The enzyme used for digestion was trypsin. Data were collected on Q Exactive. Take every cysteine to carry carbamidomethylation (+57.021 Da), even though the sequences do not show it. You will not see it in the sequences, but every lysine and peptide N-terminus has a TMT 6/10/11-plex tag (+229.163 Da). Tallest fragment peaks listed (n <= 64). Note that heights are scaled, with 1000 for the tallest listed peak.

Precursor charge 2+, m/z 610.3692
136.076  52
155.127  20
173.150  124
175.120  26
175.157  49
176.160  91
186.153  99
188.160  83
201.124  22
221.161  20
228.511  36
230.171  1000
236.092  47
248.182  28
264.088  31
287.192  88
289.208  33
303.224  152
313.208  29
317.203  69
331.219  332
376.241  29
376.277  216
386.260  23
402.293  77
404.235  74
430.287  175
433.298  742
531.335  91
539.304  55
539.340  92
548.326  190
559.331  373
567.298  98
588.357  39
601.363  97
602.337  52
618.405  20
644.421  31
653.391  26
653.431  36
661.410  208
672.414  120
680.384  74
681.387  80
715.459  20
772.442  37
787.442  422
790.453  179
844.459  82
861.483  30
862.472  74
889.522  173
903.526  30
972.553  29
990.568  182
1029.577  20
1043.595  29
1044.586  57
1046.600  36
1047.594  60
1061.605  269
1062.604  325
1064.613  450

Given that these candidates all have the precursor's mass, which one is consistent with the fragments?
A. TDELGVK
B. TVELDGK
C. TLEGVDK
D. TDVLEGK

Pick B, TVELDGK. Matched b and y ions stand at 4 for A, 12 for B, 4 for C and 6 for D.

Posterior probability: 0.99
Assigned peaks: tag ion (230.171), a1 (303.224), b1 (331.219), y1 (376.277), a2 (402.293), b2 (430.287), y2 (433.298), a3 (531.335), y3 (548.326), b3 (559.331), precursor-18^2+ (601.363), a4 (644.421), y4 (661.410), b4 (672.414), y5-18 (772.442), b5 (787.442), y5 (790.453), b6 (844.459), y6 (889.522)